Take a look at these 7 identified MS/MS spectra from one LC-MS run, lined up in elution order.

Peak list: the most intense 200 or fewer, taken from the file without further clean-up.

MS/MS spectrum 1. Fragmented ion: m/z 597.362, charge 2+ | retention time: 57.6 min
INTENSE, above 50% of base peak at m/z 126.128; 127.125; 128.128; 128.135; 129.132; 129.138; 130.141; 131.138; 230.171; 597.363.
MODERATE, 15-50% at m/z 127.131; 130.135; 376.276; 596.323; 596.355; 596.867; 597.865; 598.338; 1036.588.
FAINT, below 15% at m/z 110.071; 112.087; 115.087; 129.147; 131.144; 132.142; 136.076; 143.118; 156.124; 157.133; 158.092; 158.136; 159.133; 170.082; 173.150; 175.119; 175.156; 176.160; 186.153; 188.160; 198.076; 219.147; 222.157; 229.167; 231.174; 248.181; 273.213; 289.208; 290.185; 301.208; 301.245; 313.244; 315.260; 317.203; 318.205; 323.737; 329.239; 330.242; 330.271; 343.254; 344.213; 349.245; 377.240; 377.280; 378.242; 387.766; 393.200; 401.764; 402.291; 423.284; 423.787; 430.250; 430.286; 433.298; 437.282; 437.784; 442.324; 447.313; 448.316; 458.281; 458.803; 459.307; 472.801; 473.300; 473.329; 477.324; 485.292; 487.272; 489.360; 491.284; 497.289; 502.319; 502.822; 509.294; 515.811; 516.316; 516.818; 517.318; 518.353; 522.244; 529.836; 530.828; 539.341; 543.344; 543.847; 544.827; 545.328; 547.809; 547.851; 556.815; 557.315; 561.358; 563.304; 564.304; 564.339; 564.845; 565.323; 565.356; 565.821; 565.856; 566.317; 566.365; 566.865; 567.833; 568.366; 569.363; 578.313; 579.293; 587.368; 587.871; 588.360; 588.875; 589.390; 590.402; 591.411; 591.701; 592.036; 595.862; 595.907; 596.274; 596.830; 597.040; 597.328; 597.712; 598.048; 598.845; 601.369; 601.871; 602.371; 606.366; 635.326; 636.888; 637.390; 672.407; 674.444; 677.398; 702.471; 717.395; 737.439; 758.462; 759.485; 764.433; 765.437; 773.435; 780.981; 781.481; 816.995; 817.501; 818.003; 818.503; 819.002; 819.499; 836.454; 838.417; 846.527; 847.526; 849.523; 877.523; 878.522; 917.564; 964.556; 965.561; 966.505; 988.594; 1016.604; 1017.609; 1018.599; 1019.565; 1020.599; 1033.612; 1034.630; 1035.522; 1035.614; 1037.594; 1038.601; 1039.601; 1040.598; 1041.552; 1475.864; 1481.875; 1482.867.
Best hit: [TMT6plex]-SLSAETK[TMT6plex]
Probability: 90%
Modified residues: a TMT 6/10/11-plex tag on the N-terminus and a TMT 6/10/11-plex tag on K7
Molecular formula: C46[13C]8H94N10[15N]2O17
Residues whose order the peaks leave open: none
Fragment annotation:
376.276,y1
477.324,y2
606.366,y3
677.398,y4
764.433,y5
877.523,y6
317.203,b1
430.286,b2
588.360,b4
717.395,b5
459.307,y2-H2O
289.208,a1
402.291,a2
597.363,p++
230.171,tag ion
126.128,reporter ion
127.125,reporter ion
127.131,reporter ion
128.128,reporter ion
128.135,reporter ion
129.132,reporter ion
129.138,reporter ion
130.135,reporter ion
130.141,reporter ion
131.138,reporter ion
131.144,reporter ion
132.142,reporter ion isotope
231.174,tag ion isotope
318.205,b1 isotope
377.280,y1 isotope
597.865,p++ isotope
765.437,y5 isotope
878.522,y6 isotope

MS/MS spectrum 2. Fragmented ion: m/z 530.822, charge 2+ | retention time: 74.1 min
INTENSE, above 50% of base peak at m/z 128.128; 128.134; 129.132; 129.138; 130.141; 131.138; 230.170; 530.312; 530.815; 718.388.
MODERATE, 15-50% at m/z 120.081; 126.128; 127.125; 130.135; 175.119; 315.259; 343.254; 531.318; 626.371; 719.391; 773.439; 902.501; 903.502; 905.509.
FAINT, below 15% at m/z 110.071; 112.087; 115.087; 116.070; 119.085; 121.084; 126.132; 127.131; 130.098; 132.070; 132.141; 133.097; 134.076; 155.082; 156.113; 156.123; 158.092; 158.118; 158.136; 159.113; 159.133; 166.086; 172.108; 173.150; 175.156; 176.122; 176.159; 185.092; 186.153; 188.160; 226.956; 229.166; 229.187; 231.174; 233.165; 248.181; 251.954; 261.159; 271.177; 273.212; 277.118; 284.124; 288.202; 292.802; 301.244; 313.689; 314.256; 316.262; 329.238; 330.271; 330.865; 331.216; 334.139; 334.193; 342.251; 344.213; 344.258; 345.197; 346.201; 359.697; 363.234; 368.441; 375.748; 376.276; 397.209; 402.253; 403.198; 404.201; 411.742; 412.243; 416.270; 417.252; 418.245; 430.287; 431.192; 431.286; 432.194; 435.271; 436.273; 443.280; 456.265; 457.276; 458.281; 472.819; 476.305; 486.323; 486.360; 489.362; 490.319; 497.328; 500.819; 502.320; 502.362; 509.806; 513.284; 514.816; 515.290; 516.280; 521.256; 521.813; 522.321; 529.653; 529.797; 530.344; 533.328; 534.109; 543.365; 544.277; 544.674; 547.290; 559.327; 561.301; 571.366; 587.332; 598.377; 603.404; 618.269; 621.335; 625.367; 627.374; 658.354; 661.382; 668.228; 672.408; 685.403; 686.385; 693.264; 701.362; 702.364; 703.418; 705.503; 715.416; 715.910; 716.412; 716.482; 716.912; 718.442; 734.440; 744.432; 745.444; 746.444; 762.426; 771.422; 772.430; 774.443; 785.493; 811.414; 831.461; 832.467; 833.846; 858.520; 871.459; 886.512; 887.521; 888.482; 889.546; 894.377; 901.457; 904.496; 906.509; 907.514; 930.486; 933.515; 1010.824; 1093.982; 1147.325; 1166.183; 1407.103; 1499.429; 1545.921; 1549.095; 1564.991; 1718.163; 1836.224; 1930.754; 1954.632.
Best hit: [TMT6plex]-LPGEFLR
Probability: 90%
Modified residues: a TMT 6/10/11-plex tag on the N-terminus
Molecular formula: C47[13C]4H82N11[15N]O12
Residues whose order the peaks leave open: none
Fragment annotation:
175.119,y1
288.202,y2
435.271,y3
621.335,y5
718.388,y6
359.697,y6++
343.254,b1
497.328,b3
626.371,b4
773.439,b5
158.092,y1-NH3
271.177,y2-NH3
418.245,y3-NH3
547.290,y4-NH3
701.362,y6-NH3
315.259,a1
598.377,a4
745.444,a5
521.813,p-H2O++
530.815,p++
155.082,PG internal
233.165,FL-CO internal
261.159,FL internal
277.118,EF internal
284.124,PGE internal
334.139,GEF internal
431.192,PGEF internal
544.277,PGEFL internal
112.087,R-NH3 immonium
120.081,F immonium
230.170,tag ion
126.128,reporter ion
126.132,reporter ion
127.125,reporter ion
127.131,reporter ion
128.128,reporter ion
128.134,reporter ion
129.132,reporter ion
129.138,reporter ion
130.135,reporter ion
130.141,reporter ion
131.138,reporter ion
121.084,F immonium isotope
132.141,reporter ion isotope
176.122,y1 isotope
231.174,tag ion isotope
316.262,a1 isotope
344.258,b1 isotope
432.194,PGEF internal isotope
436.273,y3 isotope
522.321,p-H2O++ isotope
531.318,p++ isotope
627.374,b4 isotope
702.364,y6-NH3 isotope
719.391,y6 isotope
746.444,a5 isotope
774.443,b5 isotope

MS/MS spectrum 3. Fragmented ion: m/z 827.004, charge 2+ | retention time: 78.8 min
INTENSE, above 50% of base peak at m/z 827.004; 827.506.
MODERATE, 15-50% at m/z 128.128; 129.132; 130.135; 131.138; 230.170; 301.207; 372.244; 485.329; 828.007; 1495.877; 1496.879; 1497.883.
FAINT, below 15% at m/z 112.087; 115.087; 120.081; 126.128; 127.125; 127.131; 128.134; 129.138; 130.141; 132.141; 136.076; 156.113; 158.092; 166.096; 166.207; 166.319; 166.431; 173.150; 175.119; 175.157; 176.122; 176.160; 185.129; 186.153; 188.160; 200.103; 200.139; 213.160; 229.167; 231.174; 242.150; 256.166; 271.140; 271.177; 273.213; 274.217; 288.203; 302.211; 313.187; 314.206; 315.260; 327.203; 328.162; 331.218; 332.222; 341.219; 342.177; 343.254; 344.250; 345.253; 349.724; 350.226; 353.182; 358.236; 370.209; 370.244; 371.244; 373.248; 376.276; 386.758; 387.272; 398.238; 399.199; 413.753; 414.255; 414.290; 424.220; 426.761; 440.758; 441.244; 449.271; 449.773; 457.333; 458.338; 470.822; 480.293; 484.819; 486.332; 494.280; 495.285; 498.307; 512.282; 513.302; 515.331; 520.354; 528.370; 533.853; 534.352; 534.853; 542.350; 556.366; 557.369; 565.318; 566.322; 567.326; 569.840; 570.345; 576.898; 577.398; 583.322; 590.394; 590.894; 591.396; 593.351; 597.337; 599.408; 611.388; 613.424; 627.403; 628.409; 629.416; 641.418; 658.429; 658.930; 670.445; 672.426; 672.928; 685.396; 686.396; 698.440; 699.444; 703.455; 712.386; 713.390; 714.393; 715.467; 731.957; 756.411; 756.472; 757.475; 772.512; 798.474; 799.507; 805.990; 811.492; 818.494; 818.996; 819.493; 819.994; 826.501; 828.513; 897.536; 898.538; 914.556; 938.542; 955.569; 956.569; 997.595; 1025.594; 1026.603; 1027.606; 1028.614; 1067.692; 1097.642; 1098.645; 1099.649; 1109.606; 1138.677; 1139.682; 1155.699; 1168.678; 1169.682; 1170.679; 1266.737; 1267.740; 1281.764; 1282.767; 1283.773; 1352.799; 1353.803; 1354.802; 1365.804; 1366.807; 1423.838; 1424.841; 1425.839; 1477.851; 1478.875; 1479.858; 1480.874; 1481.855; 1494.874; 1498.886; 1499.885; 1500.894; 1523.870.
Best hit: [TMT6plex]-AALAAAQAQLQVLR
Probability: 99%
Modified residues: a TMT 6/10/11-plex tag on the N-terminus
Molecular formula: C70[13C]4H130N21[15N]O20
Residues whose order the peaks leave open: Q7-A8
Fragment annotation:
175.119,y1
288.203,y2
387.272,y3
515.331,y4
756.472,y6
955.569,y8
1026.603,y9
1097.642,y10
1168.678,y11
1281.764,y12
1352.799,y13
301.207,b1
372.244,b2
485.329,b3
556.366,b4
627.403,b5
698.440,b6
897.536,b8
1025.594,b9
1138.677,b10
1266.737,b11
1365.804,b12
158.092,y1-NH3
271.177,y2-NH3
370.244,y3-NH3
498.307,y4-NH3
611.388,y5-NH3
938.542,y8-NH3
273.213,a1
344.250,a2
457.333,a3
528.370,a4
599.408,a5
670.445,a6
997.595,a9
818.494,p-NH3++
827.004,p++
185.129,AL internal
200.103,AQ internal
213.160,VL internal
242.150,QL internal
256.166,ALA internal
271.140,AAQ internal
313.187,AQL internal
327.203,ALAA internal
328.162,QAQ internal
341.219,LQV internal
342.177,AAAQ internal
370.209,QLQ internal
399.199,AQAQ internal
441.244,QAQL internal
112.087,R-NH3 immonium
230.170,tag ion
126.128,reporter ion
127.125,reporter ion
127.131,reporter ion
128.128,reporter ion
128.134,reporter ion
129.132,reporter ion
129.138,reporter ion
130.135,reporter ion
130.141,reporter ion
131.138,reporter ion
132.141,reporter ion isotope
176.122,y1 isotope
231.174,tag ion isotope
274.217,a1 isotope
302.211,b1 isotope
345.253,a2 isotope
371.244,y3-NH3 isotope
373.248,b2 isotope
458.338,a3 isotope
486.332,b3 isotope
557.369,b4 isotope
628.409,b5 isotope
629.416,b5 2nd isotope
699.444,b6 isotope
757.475,y6 isotope
818.996,p-NH3++ isotope
819.493,p-NH3++ 2nd isotope
819.994,p-NH3++ 3rd isotope
827.506,p++ isotope
828.007,p++ 2nd isotope
828.513,p++ 3rd isotope
898.538,b8 isotope
956.569,y8 isotope
1027.606,y9 isotope
1028.614,y9 2nd isotope
1098.645,y10 isotope
1099.649,y10 2nd isotope
1139.682,b10 isotope
1169.682,y11 isotope
1170.679,y11 2nd isotope
1267.740,b11 isotope
1282.767,y12 isotope
1283.773,y12 2nd isotope
1353.803,y13 isotope
1354.802,y13 2nd isotope
1366.807,b12 isotope

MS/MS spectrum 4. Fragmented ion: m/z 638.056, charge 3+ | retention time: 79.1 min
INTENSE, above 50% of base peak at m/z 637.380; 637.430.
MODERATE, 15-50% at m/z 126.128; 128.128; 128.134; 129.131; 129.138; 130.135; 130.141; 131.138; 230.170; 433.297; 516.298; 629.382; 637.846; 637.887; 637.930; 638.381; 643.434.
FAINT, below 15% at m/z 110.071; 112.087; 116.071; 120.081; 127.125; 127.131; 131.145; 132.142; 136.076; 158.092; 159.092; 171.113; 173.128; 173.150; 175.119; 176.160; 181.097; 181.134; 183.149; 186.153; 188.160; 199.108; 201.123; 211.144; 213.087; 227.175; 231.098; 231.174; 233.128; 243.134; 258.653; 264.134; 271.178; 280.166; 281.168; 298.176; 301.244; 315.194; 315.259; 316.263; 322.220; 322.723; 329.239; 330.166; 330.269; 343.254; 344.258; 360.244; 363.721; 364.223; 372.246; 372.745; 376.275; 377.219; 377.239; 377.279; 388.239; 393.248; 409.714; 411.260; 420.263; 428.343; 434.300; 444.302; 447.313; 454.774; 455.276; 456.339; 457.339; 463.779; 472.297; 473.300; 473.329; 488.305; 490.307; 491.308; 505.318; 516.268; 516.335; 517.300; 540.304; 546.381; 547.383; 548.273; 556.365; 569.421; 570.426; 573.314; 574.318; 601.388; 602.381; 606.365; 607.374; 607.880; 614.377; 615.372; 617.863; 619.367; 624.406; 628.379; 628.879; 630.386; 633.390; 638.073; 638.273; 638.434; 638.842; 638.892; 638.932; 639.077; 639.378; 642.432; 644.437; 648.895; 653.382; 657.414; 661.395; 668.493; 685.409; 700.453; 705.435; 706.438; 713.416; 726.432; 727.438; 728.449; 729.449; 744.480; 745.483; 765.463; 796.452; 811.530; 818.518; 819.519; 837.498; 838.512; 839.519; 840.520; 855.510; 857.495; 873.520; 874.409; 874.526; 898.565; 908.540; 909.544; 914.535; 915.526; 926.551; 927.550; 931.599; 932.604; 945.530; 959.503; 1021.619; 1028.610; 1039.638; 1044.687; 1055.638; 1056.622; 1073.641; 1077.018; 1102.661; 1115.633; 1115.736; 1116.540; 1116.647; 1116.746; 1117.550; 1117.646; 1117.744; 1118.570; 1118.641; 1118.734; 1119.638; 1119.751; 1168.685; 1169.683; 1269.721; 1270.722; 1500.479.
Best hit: [TMT6plex]-SAQLPISLETPIGK[TMT6plex]
Probability: 99%
Modified residues: a TMT 6/10/11-plex tag on the N-terminus and a TMT 6/10/11-plex tag on K14
Molecular formula: C81[13C]8H152N18[15N]2O25
Residues whose order the peaks leave open: S1-A2
Fragment annotation:
376.275,y1
433.297,y2
546.381,y3
643.434,y4
322.220,y4++
744.480,y5
372.745,y5++
873.520,y6
1073.641,y8
388.239,b2
516.298,b3
629.382,b4
726.432,b5
839.519,b6
926.551,b7
1039.638,b8
1168.685,b9
1269.721,b10
855.510,y6-H2O
1055.638,y8-H2O
1056.622,y8-NH3
633.390,y10-H2O++
908.540,b7-H2O
1021.619,b8-H2O
360.244,a2
488.305,a3
601.388,a4
811.530,a6
898.565,a7
171.113,IG internal
173.128,IS-CO internal
181.097,TP-H2O internal
183.149,LP-CO internal
199.108,TP internal
201.123,IS internal
211.144,LP internal
213.087,ET-H2O internal
231.098,ET internal
243.134,LE internal
280.166,PIS-H2O internal
298.176,PIS internal
330.166,SLE internal
411.260,LPIS internal
540.304,PISLE internal
230.170,tag ion
126.128,reporter ion
127.125,reporter ion
127.131,reporter ion
128.128,reporter ion
128.134,reporter ion
129.131,reporter ion
129.138,reporter ion
130.135,reporter ion
130.141,reporter ion
131.138,reporter ion
131.145,reporter ion
132.142,reporter ion isotope
231.174,tag ion isotope
281.168,PIS-H2O internal isotope
322.723,y4++ isotope
377.279,y1 isotope
434.300,y2 isotope
517.300,b3 isotope
547.383,y3 isotope
602.381,a4 isotope
630.386,b4 isotope
644.437,y4 isotope
727.438,b5 isotope
745.483,y5 isotope
840.520,b6 isotope
874.526,y6 isotope
909.544,b7-H2O isotope
927.550,b7 isotope
1169.683,b9 isotope
1270.722,b10 isotope
Likely co-fragmented peptide: [TMT6plex]-VGAVTAWIAR (2+), giving y1 175.119, b4 556.365, b5 657.414, b6 728.449, b7 914.535

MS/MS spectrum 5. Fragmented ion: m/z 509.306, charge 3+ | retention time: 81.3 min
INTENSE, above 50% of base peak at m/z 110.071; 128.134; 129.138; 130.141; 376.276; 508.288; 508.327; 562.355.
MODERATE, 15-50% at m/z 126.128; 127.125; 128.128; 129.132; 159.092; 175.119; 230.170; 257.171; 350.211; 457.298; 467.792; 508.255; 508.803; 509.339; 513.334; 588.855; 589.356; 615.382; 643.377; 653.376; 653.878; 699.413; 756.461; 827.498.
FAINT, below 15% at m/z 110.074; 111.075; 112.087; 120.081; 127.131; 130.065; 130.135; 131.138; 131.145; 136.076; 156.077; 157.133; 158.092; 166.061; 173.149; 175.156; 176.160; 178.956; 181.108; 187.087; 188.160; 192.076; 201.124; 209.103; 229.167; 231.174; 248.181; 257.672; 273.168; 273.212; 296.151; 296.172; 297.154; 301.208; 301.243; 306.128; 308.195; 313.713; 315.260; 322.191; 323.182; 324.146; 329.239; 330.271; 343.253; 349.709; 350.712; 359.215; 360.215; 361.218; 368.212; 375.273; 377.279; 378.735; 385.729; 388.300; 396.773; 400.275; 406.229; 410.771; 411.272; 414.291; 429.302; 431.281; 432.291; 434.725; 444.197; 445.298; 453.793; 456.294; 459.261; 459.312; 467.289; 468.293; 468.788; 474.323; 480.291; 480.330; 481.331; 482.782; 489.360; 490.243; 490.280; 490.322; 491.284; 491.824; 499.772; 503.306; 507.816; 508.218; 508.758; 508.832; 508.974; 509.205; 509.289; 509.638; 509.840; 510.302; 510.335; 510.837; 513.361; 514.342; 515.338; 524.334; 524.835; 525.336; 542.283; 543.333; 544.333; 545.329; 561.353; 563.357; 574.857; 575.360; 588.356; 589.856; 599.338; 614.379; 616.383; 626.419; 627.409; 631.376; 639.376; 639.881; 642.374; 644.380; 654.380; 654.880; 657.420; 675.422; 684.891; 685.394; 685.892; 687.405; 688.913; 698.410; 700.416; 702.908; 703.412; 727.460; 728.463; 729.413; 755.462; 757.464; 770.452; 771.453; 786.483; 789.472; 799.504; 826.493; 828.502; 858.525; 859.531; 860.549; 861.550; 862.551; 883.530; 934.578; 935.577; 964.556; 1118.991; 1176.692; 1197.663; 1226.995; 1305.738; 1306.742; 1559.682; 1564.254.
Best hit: [TMT6plex]-VAGWLAHWK[TMT6plex]
Probability: 99%
Modified residues: a TMT 6/10/11-plex tag on the N-terminus and a TMT 6/10/11-plex tag on K9
Molecular formula: C69[13C]8H114N16[15N]2O14
Residues whose order the peaks leave open: none
Fragment annotation:
376.276,y1
562.355,y2
699.413,y3
350.211,y3++
770.452,y4
385.729,y4++
883.530,y5
1197.663,y8
599.338,y8++
329.239,b1
400.275,b2
457.298,b3
643.377,b4
756.461,b5
827.498,b6
964.556,b7
482.782,b7++
545.329,y2-NH3
273.168,y2-NH3++
301.243,a1
429.302,a3
615.382,a4
728.463,a5
799.504,a6
503.306,p-H2O+++
181.108,AH-CO internal
209.103,AH internal
296.151,HW-CO internal
322.191,LAH internal
324.146,HW internal
110.071,H immonium
159.092,W immonium
230.170,tag ion
126.128,reporter ion
127.125,reporter ion
127.131,reporter ion
128.128,reporter ion
128.134,reporter ion
129.132,reporter ion
129.138,reporter ion
130.135,reporter ion
130.141,reporter ion
131.138,reporter ion
131.145,reporter ion
111.075,H immonium isotope
231.174,tag ion isotope
297.154,HW-CO internal isotope
350.712,y3++ isotope
377.279,y1 isotope
563.357,y2 isotope
616.383,a4 isotope
644.380,b4 isotope
700.416,y3 isotope
757.464,b5 isotope
771.453,y4 isotope
828.502,b6 isotope

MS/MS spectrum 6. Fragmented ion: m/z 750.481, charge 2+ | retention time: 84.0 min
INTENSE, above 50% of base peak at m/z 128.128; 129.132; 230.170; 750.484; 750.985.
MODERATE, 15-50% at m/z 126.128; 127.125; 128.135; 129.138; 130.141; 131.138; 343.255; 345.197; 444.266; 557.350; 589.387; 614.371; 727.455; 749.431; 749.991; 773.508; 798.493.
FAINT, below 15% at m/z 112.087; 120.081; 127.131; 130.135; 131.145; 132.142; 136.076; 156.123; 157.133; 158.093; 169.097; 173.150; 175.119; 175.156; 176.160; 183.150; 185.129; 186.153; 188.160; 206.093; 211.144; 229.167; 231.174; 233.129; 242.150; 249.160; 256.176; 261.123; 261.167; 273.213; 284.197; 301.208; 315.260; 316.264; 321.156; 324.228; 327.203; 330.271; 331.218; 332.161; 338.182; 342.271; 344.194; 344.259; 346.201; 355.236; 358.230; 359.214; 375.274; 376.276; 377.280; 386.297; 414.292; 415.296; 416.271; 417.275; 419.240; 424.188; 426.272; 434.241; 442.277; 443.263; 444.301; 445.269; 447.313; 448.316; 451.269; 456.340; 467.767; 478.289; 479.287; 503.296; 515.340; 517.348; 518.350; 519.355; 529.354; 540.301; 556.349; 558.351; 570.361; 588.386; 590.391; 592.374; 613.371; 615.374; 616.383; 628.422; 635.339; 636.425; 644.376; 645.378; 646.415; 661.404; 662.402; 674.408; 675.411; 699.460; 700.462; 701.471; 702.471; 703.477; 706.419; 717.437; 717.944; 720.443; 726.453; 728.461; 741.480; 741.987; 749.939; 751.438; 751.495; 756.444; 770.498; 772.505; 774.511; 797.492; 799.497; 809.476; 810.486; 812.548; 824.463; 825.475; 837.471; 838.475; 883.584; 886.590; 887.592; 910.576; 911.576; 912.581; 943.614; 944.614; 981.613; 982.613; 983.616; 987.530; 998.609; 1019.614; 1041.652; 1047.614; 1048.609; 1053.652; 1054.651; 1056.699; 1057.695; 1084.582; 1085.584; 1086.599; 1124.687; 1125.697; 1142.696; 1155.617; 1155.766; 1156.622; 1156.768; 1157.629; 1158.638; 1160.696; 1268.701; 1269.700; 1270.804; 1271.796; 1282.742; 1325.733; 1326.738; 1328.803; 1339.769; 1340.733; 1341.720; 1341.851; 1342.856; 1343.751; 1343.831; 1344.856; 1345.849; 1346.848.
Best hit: [TMT6plex]-DVLGIAIAAAK[TMT6plex]
Probability: 99%
Modified residues: a TMT 6/10/11-plex tag on the N-terminus and a TMT 6/10/11-plex tag on K11
Molecular formula: C63[13C]8H124N14[15N]2O18
Residues whose order the peaks leave open: none
Fragment annotation:
376.276,y1
447.313,y2
518.350,y3
589.387,y4
702.471,y5
773.508,y6
886.590,y7
943.614,y8
1056.699,y9
1155.766,y10
345.197,b1
444.266,b2
557.350,b3
614.371,b4
727.455,b5
798.493,b6
911.576,b7
982.613,b8
1053.652,b9
1124.687,b10
416.271,a2
529.354,a3
699.460,a5
770.498,a6
883.584,a7
741.480,p-H2O++
750.484,p++
157.133,IA-CO internal
185.129,IA internal
242.150,GIA internal
284.197,LGI internal
327.203,AIAA internal
355.236,LGIA internal
230.170,tag ion
126.128,reporter ion
127.125,reporter ion
127.131,reporter ion
128.128,reporter ion
128.135,reporter ion
129.132,reporter ion
129.138,reporter ion
130.135,reporter ion
130.141,reporter ion
131.138,reporter ion
131.145,reporter ion
132.142,reporter ion isotope
231.174,tag ion isotope
346.201,b1 isotope
377.280,y1 isotope
417.275,a2 isotope
445.269,b2 isotope
448.316,y2 isotope
519.355,y3 isotope
558.351,b3 isotope
590.391,y4 isotope
615.374,b4 isotope
616.383,b4 2nd isotope
700.462,a5 isotope
701.471,a5 2nd isotope
703.477,y5 isotope
728.461,b5 isotope
741.987,p-H2O++ isotope
750.985,p++ isotope
751.495,p++ 2nd isotope
774.511,y6 isotope
799.497,b6 isotope
887.592,y7 isotope
912.581,b7 isotope
944.614,y8 isotope
983.616,b8 isotope
1054.651,b9 isotope
1057.695,y9 isotope
1125.697,b10 isotope
1156.768,y10 isotope

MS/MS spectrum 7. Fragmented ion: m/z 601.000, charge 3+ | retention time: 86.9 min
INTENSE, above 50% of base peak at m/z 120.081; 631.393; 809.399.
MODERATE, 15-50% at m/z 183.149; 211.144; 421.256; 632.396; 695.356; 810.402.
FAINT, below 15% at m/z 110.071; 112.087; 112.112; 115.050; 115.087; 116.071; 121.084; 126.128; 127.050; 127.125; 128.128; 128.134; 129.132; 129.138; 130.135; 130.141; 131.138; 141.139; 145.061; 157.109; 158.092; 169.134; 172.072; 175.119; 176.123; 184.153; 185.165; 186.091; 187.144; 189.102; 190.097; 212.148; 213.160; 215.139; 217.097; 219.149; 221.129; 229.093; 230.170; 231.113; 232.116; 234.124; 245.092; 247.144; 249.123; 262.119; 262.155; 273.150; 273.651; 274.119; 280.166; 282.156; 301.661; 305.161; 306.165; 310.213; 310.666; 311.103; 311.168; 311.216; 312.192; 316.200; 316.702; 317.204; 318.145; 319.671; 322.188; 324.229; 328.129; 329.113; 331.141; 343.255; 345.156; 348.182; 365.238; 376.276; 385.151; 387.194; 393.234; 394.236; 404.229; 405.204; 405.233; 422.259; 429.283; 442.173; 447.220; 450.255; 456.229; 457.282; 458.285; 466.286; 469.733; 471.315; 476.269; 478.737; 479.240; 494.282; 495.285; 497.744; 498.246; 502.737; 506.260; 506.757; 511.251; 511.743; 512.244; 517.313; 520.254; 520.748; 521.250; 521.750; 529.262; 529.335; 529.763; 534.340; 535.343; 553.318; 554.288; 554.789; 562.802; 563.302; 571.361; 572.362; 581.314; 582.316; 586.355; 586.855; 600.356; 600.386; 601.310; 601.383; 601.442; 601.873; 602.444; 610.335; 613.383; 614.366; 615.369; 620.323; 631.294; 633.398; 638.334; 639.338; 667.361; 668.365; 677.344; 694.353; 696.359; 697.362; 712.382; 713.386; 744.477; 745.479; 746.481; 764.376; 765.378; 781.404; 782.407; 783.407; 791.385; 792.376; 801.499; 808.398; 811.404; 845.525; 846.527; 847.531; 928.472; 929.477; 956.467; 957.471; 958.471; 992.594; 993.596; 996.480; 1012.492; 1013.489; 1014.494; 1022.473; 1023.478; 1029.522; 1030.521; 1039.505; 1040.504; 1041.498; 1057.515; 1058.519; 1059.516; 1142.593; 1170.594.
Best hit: [TMT6plex]-YTSGGNFTIPIVFR
Probability: 99%
Modified residues: a TMT 6/10/11-plex tag on the N-terminus
Molecular formula: C82[13C]4H130N19[15N]O22
Residues whose order the peaks leave open: none
Fragment annotation:
175.119,y1
322.188,y2
421.256,y3
534.340,y4
631.393,y5
316.200,y5++
744.477,y6
845.525,y7
992.594,y8
393.234,b1
494.282,b2
581.314,b3
638.334,b4
695.356,b5
809.399,b6
956.467,b7
1057.515,b8
1170.594,b9
157.109,y1-H2O
158.092,y1-NH3
305.161,y2-NH3
404.229,y3-NH3
517.313,y4-NH3
614.366,y5-NH3
476.269,b2-H2O
563.302,b3-H2O
620.323,b4-H2O
677.344,b5-H2O
791.385,b6-H2O
792.376,b6-NH3
1039.505,b8-H2O
365.238,a1
466.286,a2
553.318,a3
610.335,a4
667.361,a5
781.404,a6
928.472,a7
1029.522,a8
1142.593,a9
115.050,GG internal
127.050,SG-H2O internal
145.061,SG internal
172.072,GN internal
183.149,IP-CO internal
185.165,IV-CO internal
187.144,TI-CO internal
211.144,IP internal
213.160,IV internal
215.139,TI internal
219.149,VF-CO internal
221.129,FT-CO internal
229.093,GGN internal
231.113,FT-H2O internal
234.124,NF-CO internal
247.144,VF internal
249.123,FT internal
262.119,NF internal
310.213,PIV internal
312.192,TIP internal
324.229,IPI internal
457.282,PIVF internal
112.087,R-NH3 immonium
120.081,F immonium
230.170,tag ion
126.128,reporter ion
127.125,reporter ion
128.128,reporter ion
128.134,reporter ion
129.132,reporter ion
129.138,reporter ion
130.135,reporter ion
130.141,reporter ion
131.138,reporter ion
121.084,F immonium isotope
176.123,y1 isotope
184.153,IP-CO internal isotope
212.148,IP internal isotope
232.116,FT-H2O internal isotope
306.165,y2-NH3 isotope
316.702,y5++ isotope
317.204,y5++ 2nd isotope
394.236,b1 isotope
405.233,y3-NH3 isotope
422.259,y3 isotope
458.285,PIVF internal isotope
495.285,b2 isotope
535.343,y4 isotope
582.316,b3 isotope
615.369,y5-NH3 isotope
632.396,y5 isotope
633.398,y5 2nd isotope
639.338,b4 isotope
668.365,a5 isotope
696.359,b5 isotope
697.362,b5 2nd isotope
745.479,y6 isotope
746.481,y6 2nd isotope
782.407,a6 isotope
783.407,a6 2nd isotope
810.402,b6 isotope
811.404,b6 2nd isotope
846.527,y7 isotope
847.531,y7 2nd isotope
929.477,a7 isotope
957.471,b7 isotope
958.471,b7 2nd isotope
993.596,y8 isotope
1030.521,a8 isotope
1040.504,b8-H2O isotope
1041.498,b8-H2O 2nd isotope
1058.519,b8 isotope
1059.516,b8 2nd isotope

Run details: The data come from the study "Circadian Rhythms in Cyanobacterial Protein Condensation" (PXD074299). Organism of origin: Synechococcus elongatus PCC 7942 = FACHB-805. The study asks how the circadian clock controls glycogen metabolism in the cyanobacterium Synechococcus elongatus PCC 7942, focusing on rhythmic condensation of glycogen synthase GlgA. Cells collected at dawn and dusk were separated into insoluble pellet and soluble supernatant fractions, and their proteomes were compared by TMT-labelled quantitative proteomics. Recorded for this sample: strain: PCC 7942; time: dusk; extract: insoluble pellet fraction. Digested with trypsin. Setup: Orbitrap Fusion Lumos, HCD.